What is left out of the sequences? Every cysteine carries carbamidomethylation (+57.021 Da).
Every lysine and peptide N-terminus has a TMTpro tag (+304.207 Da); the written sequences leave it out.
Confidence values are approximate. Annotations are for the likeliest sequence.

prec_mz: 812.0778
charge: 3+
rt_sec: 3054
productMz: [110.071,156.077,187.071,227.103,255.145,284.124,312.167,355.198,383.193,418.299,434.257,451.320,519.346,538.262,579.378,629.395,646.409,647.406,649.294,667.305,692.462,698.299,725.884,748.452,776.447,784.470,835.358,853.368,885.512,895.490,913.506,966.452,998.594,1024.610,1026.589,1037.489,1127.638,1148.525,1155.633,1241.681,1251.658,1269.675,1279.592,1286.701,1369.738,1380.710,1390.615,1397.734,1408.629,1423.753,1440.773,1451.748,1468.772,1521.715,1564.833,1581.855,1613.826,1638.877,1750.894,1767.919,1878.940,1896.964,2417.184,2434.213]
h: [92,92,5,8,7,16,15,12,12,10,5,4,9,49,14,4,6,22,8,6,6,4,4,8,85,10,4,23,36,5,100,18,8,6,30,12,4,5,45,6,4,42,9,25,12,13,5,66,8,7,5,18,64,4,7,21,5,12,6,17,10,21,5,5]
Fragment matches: 156.077 y1 +H; 255.145 y2 +V; 312.167 y3 +G; 538.262 y5 +PE; 667.305 y6 +E; 853.368 y8 +GE; 966.452 y9 +L; 1037.489 y10 +A; 1279.592 y12 +NQ; 1408.629 y13 +E; 1521.715 y14 +L; 418.299 b1 +L; 519.346 b2 +T; 647.406 b3 +Q; 776.447 b4 +E; 913.506 b5 +H; 1026.589 b6 +L; 1155.633 b7 +E; 1269.675 b8 +N; 1397.734 b9 +Q; 1468.772 b10 +A; 1581.855 b11 +L; 1638.877 b12 +G; 1767.919 b13 +E; 1896.964 b14 +E; 649.294 y6-18; 835.358 y8-18; 1148.525 y11-17; 1390.615 y13-18; 629.395 b3-18; 895.490 b5-18; 1251.658 b8-18; 1380.710 b9-17; 1451.748 b10-17; 725.884 b10-18^2; 1564.833 b11-17; 1750.894 b13-17; 1878.940 b14-18; 748.452 a4; 885.512 a5; 998.594 a6; 1127.638 a7; 1241.681 a8; 1369.738 a9; 1440.773 a10; 2434.213 p; 187.071 int(GE); 227.103 int(EP); 284.124 int(PEG); 383.193 int(PEGV); 110.071 Imm-H
Candidates:
#1 LTQEHLENQALGEEPEGVH 99%
Mods: only the fixed ones; Molecular formula: C98[13C]7H165N27[15N]2O37; Theoretical neutral mass: 2433.2097 Da; Mass error: +0.8 ppm; Intensity explained: 91%; Bonds covered: 17 of 18; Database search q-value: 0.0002; Protein match: von Hippel-Lindau disease tumor suppressor (Vhl, Q64259); Location: 167-185
Probably mixed in: EIVHIQAGQCGNQIGAK/3 at m/z 811.12, with 451.320 y1; 579.378 y3; 646.409 b3; 692.462 y4; 1024.610 b6

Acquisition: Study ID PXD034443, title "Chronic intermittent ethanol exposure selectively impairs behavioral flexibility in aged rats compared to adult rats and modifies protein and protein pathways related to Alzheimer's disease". The sample material stems from Rattus norvegicus. Sample details: material: hippocampus; time: aged (70 weeks old at start); tmt mix: ethanol gavage and water gavage rats; fraction: 9. The proteins underwent trypsin digestion. The mass spectrometer was Q Exactive HF.